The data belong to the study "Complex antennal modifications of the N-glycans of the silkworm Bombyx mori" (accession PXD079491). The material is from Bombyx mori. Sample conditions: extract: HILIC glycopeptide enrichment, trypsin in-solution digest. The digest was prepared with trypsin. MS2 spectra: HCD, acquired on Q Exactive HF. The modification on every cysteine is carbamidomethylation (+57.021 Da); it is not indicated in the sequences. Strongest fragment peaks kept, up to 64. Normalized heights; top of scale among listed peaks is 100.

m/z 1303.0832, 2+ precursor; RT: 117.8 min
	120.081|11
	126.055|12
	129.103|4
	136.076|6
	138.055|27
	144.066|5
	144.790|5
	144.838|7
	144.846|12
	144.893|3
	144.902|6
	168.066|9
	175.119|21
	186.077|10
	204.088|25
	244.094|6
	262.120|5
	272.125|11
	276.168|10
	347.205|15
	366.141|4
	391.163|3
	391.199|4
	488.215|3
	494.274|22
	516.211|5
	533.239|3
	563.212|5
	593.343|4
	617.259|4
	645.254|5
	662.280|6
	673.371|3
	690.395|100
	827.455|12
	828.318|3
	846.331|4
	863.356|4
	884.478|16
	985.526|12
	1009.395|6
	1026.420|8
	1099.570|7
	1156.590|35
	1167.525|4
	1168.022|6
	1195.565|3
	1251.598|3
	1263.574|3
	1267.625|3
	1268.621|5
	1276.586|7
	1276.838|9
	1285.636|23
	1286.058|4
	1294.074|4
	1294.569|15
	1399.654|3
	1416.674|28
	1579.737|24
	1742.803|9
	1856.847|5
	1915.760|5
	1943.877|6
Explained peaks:
m/z 175.119: y1
m/z 276.168: y2
m/z 347.205: y3
m/z 494.274: y4
m/z 593.343: y5
m/z 690.395: y6
m/z 827.455: y7
m/z 884.478: y8
m/z 985.526: y9
m/z 1099.570: y10
m/z 1156.590: y11
m/z 1285.636: y12
m/z 1416.674: y13
m/z 1579.737: y14
m/z 1742.803: y15
m/z 1856.847: y16
m/z 1943.877: y17
m/z 1167.525: y20(2+)
m/z 272.125: b3
m/z 533.239: b5
m/z 662.280: b6
m/z 863.356: b8
m/z 1026.420: b9
m/z 1915.760: b17
m/z 673.371: y6-17
m/z 1267.625: y12-18
m/z 1399.654: y13-17
m/z 516.211: b5-17
m/z 645.254: b6-17
m/z 846.331: b8-17
m/z 1009.395: b9-17
m/z 129.103: a2
m/z 1294.074: p-18(2+)
m/z 1294.569: p-17(2+)
m/z 244.094: int. NE
m/z 262.120: int. FN
m/z 391.163: int. FNE
m/z 120.081: imm(F)
m/z 136.076: imm(Y)
m/z 1168.022: y20(2+)+i
Assignment: VGDFNESNYYMEGNTGHPVFATR (prob. 0.99)
Modifications: none; Chemical formula: C114H161N31O38S; Intensity explained: 73%; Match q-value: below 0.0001; Taxon: Bombyx mori; Measured neutral mass: 2604.152 Da